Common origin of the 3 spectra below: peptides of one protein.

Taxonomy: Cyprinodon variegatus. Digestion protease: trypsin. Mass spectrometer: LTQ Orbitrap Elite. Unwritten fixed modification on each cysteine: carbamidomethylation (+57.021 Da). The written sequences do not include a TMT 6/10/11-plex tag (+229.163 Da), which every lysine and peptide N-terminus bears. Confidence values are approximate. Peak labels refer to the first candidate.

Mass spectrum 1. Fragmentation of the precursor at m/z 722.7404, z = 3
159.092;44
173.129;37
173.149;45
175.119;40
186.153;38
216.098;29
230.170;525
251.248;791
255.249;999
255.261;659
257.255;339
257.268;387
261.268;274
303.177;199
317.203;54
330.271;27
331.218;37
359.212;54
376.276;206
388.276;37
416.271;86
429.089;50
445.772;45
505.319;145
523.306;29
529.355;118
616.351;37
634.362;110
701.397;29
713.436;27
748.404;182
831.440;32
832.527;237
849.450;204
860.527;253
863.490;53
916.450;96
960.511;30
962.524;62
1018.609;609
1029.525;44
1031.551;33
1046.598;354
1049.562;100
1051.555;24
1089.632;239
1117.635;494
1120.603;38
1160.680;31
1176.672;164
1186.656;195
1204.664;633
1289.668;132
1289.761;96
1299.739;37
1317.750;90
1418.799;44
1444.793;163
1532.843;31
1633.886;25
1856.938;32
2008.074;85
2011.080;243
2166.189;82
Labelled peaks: 376.276 is y1, 505.319 is y2, 634.362 is y3, 748.404 is y4, 849.450 is y5, 962.524 is y6, 1049.562 is y7, 1120.603 is y8, 359.212 is b1, 860.527 is b4, 1046.598 is b5, 1117.635 is b6, 1204.664 is b7, 1317.750 is b8, 1418.799 is b9, 1532.843 is b10, 831.440 is b11^2, 616.351 is y3-H2O, 1031.551 is y7-H2O, 1289.668 is y9-NH3, 1186.656 is b7-H2O, 1299.739 is b8-H2O, 701.397 is b9-NH3^2, 331.218 is a1, 832.527 is a4, 1018.609 is a5, 1176.672 is a7, 1289.761 is a8, 2166.189 is parent, 159.092 is imm(W), 230.170 is whole tag
Candidates, best first:
#1 EKGSWASLTNEEK, 99%

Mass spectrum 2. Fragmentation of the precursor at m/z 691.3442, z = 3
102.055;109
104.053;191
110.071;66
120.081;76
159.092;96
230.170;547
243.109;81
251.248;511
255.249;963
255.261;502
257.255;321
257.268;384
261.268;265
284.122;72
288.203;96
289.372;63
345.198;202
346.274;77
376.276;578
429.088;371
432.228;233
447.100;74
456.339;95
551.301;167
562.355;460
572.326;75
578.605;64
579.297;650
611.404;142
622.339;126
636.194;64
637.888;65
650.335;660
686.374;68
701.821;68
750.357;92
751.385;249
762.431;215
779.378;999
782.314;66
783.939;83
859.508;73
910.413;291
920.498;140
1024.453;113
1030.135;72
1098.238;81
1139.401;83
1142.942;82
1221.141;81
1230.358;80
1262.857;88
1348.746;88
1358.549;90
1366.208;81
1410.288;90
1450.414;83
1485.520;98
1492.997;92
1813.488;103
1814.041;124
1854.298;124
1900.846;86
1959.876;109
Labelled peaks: 376.276 is y1, 562.355 is y2, 762.431 is y4, 920.498 is y6, 345.198 is b1, 432.228 is b2, 579.297 is b3, 650.335 is b4, 779.378 is b5, 910.413 is b6, 1024.453 is b7, 551.301 is a3, 622.339 is a4, 751.385 is a5, 243.109 is internal NQ, 102.055 is imm(E), 104.053 is imm(M), 120.081 is imm(F), 159.092 is imm(W), 230.170 is whole tag
Candidates, best first:
#1 DSFAEMNQGTAEWK, 99%

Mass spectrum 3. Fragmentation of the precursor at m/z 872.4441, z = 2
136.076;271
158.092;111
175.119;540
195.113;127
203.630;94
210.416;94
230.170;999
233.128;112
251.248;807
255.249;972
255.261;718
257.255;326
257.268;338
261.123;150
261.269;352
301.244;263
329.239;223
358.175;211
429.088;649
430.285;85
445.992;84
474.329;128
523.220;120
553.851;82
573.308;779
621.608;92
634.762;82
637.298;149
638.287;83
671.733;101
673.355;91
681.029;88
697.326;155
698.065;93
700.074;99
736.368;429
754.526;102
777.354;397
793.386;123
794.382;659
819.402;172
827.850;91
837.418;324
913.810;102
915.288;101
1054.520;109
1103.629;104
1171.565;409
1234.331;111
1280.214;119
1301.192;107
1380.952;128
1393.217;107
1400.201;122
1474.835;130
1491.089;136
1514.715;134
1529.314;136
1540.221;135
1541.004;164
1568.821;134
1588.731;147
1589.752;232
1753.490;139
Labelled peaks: 175.119 is y1, 697.326 is y5, 794.382 is y6, 1171.565 is y9, 329.239 is b1, 573.308 is b3, 736.368 is b4, 837.418 is b5, 158.092 is y1-NH3, 777.354 is y6-NH3, 819.402 is b5-H2O, 301.244 is a1, 430.285 is a2, 358.175 is internal PPY, 523.220 is internal PYFD, 136.076 is imm(Y), 230.170 is whole tag
Candidates, best first:
#1 VEDYTLPPYFDR, 99%

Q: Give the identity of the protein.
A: Cytochrome c oxidase subunit 4 (A0A3Q2EFQ3).

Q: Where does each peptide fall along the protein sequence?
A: VEDYTLPPYFDR (30-41), EKGSWASLTNEEK (66-78), DSFAEMNQGTAEWK (88-101).

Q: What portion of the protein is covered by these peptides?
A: The protein has 169 residues and they cover 39 of them (23%).